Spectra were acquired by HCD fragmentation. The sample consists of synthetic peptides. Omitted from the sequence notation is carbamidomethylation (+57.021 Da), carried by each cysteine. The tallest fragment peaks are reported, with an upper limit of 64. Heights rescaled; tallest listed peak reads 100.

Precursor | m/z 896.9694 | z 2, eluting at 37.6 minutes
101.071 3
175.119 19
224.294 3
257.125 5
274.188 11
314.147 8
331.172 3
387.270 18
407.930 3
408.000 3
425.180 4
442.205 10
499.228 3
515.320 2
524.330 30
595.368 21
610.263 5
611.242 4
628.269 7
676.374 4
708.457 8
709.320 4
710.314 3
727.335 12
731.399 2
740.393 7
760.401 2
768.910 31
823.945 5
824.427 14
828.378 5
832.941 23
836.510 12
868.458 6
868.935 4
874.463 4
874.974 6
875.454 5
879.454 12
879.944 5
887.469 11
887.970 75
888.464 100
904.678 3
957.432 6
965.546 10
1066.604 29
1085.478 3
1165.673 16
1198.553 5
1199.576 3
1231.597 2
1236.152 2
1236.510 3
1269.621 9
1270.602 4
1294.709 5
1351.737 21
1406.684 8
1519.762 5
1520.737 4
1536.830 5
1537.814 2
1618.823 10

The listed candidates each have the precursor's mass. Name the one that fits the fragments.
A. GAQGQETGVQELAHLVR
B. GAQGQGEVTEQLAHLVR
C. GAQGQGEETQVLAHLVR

B

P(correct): 99%
Assignments: p-17(2+) at 888.464; p-18(2+) at 887.970; y(14)(2+) at 768.910; y(4) at 524.330; y(9) at 1066.604; y(15)(2+) at 832.941; y(12) at 1351.737; y(5) at 595.368; y(1) at 175.119; y(3) at 387.270; y(10) at 1165.673; y(15)-17(2+) at 824.427; y(7) at 836.510; b(8) at 727.335; y(2) at 274.188; b(16) at 1618.823; b(5) at 442.205; y(8) at 965.546; b(13) at 1269.621; y(6) at 708.457; b(14) at 1406.684; b(4) at 314.147; y(13)(2+) at 740.393; b(7) at 628.269; y(16)(2+) at 868.458; b(10) at 957.432; b(3) at 257.125; y(11) at 1294.709; y(14) at 1536.830; b(9) at 828.378; b(7)-18 at 610.263; b(15) at 1519.762; y(15)-18(2+) at 823.945; y(12)(2+) at 676.374; b(7)-17 at 611.242; b(5)-17 at 425.180; b(8)-18 at 709.320; b(8)-17 at 710.314; b(6) at 499.228; b(11) at 1085.478; a(2) at 101.071; y(14)-17(2+) at 760.401; y(13)-18(2+) at 731.399